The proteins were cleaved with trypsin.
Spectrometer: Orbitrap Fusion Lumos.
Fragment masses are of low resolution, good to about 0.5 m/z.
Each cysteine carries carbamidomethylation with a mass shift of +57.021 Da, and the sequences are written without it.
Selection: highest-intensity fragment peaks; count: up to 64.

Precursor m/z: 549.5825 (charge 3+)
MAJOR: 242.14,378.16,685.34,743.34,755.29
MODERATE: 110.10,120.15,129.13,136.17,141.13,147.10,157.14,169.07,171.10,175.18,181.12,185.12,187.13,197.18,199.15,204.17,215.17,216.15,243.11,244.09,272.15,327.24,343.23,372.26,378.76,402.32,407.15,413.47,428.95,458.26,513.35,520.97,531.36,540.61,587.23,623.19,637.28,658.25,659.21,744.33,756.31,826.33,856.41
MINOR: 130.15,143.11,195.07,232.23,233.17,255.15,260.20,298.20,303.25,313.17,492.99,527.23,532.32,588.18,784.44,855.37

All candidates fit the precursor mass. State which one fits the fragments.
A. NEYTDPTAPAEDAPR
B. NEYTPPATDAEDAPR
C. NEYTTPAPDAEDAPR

Candidate A: NEYTDPTAPAEDAPR.

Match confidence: 99%
Assignments: [(175.18, "y(1)"), (272.15, "y(2)"), (343.23, "y(3)"), (458.26, "y(4)"), (587.23, "y(5)"), (658.25, "y(6)"), (755.29, "y(7)"), (378.16, "y(7)^2"), (826.33, "y(8)"), (244.09, "b(2)"), (407.15, "b(3)"), (623.19, "b(5)"), (157.14, "y(1)-18"), (255.15, "y(2)-17"), (402.32, "b(7)-18^2"), (136.17, "imm Y"), (588.18, "y(5) M+1"), (659.21, "y(6) M+1"), (756.31, "y(7) M+1")]